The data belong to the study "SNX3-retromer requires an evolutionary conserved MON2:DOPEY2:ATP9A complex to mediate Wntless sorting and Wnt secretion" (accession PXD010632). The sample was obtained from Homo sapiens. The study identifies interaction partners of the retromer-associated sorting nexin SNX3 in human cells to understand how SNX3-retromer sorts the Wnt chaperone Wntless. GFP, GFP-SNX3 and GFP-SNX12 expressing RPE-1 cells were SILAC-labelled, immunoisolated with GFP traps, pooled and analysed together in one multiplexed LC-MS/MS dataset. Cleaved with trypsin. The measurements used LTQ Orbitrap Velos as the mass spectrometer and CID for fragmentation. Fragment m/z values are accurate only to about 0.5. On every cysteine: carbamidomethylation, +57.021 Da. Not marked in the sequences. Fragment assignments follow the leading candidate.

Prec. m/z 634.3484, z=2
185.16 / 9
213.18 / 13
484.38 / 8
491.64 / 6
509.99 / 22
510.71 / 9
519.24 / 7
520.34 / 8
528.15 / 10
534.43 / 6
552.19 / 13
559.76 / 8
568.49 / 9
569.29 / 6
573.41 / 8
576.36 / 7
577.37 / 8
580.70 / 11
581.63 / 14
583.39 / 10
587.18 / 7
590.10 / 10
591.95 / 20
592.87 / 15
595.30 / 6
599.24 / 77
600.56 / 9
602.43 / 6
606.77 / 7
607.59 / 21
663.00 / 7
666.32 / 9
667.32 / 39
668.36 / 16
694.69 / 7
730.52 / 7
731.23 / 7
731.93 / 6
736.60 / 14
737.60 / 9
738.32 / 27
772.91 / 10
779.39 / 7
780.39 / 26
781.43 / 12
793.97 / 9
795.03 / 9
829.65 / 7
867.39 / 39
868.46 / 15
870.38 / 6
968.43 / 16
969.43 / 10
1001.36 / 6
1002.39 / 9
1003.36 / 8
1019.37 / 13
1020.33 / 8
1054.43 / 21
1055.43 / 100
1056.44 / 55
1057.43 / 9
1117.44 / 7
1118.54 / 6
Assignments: 552.19 y4+; 667.32 y5+; 780.39 y6+; 867.39 y7+; 968.43 y8+; 1055.43 y9+; 528.15 y9++; 213.18 b2+; 1117.44 b10+; 519.24 y9-H2O++; 185.16 a2+; 668.36 y5+ M+1; 781.43 y6+ M+1; 868.46 y7+ M+1; 969.43 y8+ M+1; 1056.44 y9+ M+1
Best match: IVSTSLDCLQK[Label:2H(4)]
Confidence in the match: 0.99
Next best: nothing close
PTMs: a SILAC label on K11
Theoretical neutral mass: 1266.6791 Da
Cleavages seen: 7 of 10
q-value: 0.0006
From protein: Brefeldin A-inhibited guanine nucleotide-exchange protein 1 (ARFGEF1, Q9Y6D6)
Precursor neutral mass: 1266.682 Da
Residues whose order the peaks leave open: I1-V2, C8-Q10